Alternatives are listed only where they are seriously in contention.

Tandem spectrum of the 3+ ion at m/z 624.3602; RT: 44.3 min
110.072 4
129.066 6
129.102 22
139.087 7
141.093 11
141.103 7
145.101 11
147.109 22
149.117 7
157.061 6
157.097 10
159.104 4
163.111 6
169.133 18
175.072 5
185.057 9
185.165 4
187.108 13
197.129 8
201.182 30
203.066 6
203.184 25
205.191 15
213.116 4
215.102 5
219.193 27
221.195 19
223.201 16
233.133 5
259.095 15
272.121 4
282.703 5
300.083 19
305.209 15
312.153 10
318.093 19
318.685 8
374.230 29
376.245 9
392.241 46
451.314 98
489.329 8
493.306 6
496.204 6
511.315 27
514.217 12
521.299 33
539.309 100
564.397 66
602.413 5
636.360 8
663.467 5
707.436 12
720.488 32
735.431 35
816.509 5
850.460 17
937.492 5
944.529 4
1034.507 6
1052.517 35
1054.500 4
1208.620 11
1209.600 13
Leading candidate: [iTRAQ8plex]-SFPVN[Deamidated]SDVGVLK[iTRAQ8plex], very strong
Molecular formula: C71[13C]14H139N19[15N]2O25
Theoretical neutral mass: 1870.0661 Da
Precursor error: -3.9 ppm
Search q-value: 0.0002
Taxon: Capra hircus
Residues whose order the peaks leave open: none
Peaks accounted for:
110.072 4 ?
129.066 6 ?
129.102 22 int. VG-CO
139.087 7 ?
141.093 11 ?
141.103 7 ?
145.101 11 ?
147.109 22 ?
149.117 7 ?
157.061 6 ?
157.097 10 int. VG
159.104 4 ?
163.111 6 ?
169.133 18 int. PV-CO
175.072 5 int. N[Deamidated]S-CO
185.057 9 int. N[Deamidated]S-H2O
185.165 4 ?
187.108 13 int. VN[Deamidated]-CO
197.129 8 int. PV
201.182 30 ?
203.066 6 int. N[Deamidated]S
203.184 25 ?
205.191 15 ?
213.116 4 ?
215.102 5 int. VN[Deamidated]
219.193 27 ?
221.195 19 ?
223.201 16 ?
233.133 5 ?
259.095 15 ?
272.121 4 int. DVG
282.703 5 y2++
300.083 19 int. N[Deamidated]SD-H2O
305.209 15 intact tag
312.153 10 int. PVN[Deamidated]
318.093 19 int. N[Deamidated]SD
318.685 8 ?
374.230 29 ?
376.245 9 ?
392.241 46 b1
451.314 98 y1
489.329 8 ?
493.306 6 ?
496.204 6 ?
511.315 27 y7++
514.217 12 ?
521.299 33 b2-H2O
539.309 100 b2
564.397 66 y2
602.413 5 ?
636.360 8 b3
663.467 5 y3
707.436 12 a4
720.488 32 y4
735.431 35 b4
816.509 5 ?
850.460 17 b5
937.492 5 b6
944.529 4 ?
1034.507 6 b7-H2O
1052.517 35 b7
1054.500 4 ?
1208.620 11 b9
1209.600 13 ?

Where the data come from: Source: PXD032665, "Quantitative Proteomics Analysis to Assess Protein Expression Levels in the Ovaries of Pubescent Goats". The sample was prepared from Capra hircus. The sample: strain: Anhui white goat; material: ovary; itraq mix: prepubertal and pubertal ovaries. The proteins underwent trypsin digestion. Instrument used: Q Exactive HF.